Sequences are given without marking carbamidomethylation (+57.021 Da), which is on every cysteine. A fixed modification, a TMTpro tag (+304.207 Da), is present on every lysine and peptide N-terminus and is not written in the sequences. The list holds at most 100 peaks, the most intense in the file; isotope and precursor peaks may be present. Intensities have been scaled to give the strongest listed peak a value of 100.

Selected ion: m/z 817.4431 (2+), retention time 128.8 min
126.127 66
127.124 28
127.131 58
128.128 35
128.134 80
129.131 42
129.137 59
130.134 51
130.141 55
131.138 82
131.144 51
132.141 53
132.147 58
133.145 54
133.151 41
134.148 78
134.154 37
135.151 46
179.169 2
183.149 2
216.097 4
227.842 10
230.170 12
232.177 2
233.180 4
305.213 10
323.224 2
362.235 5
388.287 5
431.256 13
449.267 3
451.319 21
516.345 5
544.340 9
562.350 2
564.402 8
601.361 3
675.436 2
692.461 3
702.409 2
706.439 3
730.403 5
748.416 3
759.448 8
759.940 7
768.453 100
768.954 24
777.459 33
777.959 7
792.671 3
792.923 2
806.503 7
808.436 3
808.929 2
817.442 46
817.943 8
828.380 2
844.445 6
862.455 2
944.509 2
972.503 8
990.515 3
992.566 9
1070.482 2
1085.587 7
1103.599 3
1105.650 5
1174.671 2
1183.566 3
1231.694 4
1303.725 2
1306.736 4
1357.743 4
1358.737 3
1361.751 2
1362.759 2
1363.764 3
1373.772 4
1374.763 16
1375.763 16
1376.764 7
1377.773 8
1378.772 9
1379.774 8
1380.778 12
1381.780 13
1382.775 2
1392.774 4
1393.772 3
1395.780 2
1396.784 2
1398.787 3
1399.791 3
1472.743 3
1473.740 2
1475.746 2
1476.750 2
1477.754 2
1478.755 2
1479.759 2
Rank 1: GS[Phospho]IGENQIK
Confidence: 0.99
Chemical formula: C55[13C]14H119N14[15N]4O24P
Calculated mass: 1632.8733 Da
Bond coverage: 7 of 8
Protein: Isoform 4 of Caldesmon (CALD1, Q05682-4)
Position in protein: 201-209
Residues the ladder does not order: G4-E5
Marked peaks: 768.453 = parent-H3PO4++, 131.138 = reporter ion, 128.134 = reporter ion, 134.148 = reporter ion, 126.127 = reporter ion, 129.137 = reporter ion, 127.131 = reporter ion, 132.147 = reporter ion, 130.141 = reporter ion, 133.145 = reporter ion, 132.141 = reporter ion, 130.134 = reporter ion, 131.144 = reporter ion, 135.151 = reporter ion, 817.442 = parent++, 129.131 = reporter ion, 133.151 = reporter ion, 134.154 = reporter ion, 128.128 = reporter ion, 127.124 = reporter ion, 768.954 = parent-H3PO4++ isotope, 451.319 = y1, 431.256 = b2-H3PO4, 305.213 = cleaved tag, 544.340 = b3-H3PO4, 992.566 = y6, 972.503 = b7-H3PO4, 564.402 = y2, 817.943 = parent++ isotope, 1085.587 = b8-H3PO4, 806.503 = y4, 844.445 = b6-H3PO4, 730.403 = b5-H3PO4, 362.235 = b1, 1105.650 = y7, 692.461 = y3, 601.361 = b4-H3PO4, 808.436 = parent-H2O++, 1183.566 = b8, 828.380 = b5, 1174.671 = y8-H3PO4, 1070.482 = b7, 675.436 = y3-NH3

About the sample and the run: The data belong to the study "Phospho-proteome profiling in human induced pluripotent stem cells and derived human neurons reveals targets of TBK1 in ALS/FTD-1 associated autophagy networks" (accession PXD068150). Sample source (organism): Homo sapiens. The study identifies TBK1 phosphorylation targets linked to ALS/FTD by comparing isogenic induced pluripotent stem cell lines with different TBK1 genotypes, both as proliferating stem cells and as induced excitatory neurons. Samples were multiplexed with TMTpro 18-plex labels and analysed by phosphoproteomics normalised to protein abundance. Sample details: method: TMTpro 18-plex, Orbitrap HCD MS2. The peptides result from digestion with trypsin. These are HCD spectra.